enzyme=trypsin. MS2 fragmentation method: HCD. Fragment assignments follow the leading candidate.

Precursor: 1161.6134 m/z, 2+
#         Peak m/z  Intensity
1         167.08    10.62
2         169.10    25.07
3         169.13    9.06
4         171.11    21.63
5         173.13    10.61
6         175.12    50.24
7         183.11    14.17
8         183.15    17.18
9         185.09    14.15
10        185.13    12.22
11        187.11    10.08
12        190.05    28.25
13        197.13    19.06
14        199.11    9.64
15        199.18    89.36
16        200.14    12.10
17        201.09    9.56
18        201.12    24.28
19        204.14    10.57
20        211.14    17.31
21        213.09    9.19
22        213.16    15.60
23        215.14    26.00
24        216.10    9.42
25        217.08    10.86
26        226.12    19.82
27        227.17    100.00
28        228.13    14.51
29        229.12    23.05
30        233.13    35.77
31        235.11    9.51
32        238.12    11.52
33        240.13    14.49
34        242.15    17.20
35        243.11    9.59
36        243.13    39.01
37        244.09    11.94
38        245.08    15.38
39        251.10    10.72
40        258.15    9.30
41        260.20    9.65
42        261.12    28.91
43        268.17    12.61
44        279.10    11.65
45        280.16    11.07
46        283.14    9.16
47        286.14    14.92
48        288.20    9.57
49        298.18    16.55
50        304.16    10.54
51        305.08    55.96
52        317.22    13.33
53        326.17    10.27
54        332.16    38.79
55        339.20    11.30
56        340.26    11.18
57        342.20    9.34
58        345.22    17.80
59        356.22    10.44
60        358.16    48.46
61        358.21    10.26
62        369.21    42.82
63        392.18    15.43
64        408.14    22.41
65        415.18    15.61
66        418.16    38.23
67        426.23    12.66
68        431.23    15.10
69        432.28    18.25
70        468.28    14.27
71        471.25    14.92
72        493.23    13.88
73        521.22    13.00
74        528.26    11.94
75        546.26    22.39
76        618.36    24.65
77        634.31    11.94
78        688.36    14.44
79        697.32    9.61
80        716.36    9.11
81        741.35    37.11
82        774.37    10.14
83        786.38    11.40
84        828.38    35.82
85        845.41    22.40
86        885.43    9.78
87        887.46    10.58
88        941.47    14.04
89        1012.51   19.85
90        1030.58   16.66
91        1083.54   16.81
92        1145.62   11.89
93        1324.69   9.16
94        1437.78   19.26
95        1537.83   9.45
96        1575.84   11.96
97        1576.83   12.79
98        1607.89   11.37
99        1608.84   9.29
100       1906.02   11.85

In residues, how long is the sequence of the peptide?
Number of residues: 21.

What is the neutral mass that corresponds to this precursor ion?
Neutral mass = 2 × (m/z − 1.00728) = 2321.212 Da.

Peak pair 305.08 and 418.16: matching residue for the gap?
The spacing of 113.08 matches leucine or isoleucine (L/I), whose residue mass is 113.08.

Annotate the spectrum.
y1 = 175.12, y2 = 304.16, y6 = 741.35, y7 = 828.38, y8 = 941.47, y9 = 1012.51, y10 = 1083.54, y12 = 1324.69, y13 = 1437.78, y15 = 1607.89, b1 = 190.05, b2 = 305.08, b3 = 418.16, b7 = 786.38, b8 = 885.43, b6-H2O = 697.32, int LPS-H2O = 280.16, int LPS = 298.18, int DLP = 326.17, int PSLA = 369.21, int PSLAV = 468.28

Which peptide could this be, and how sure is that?
[Acetyl]-M[Oxidation]DLPSLAVILQAALSPNPEER [90%]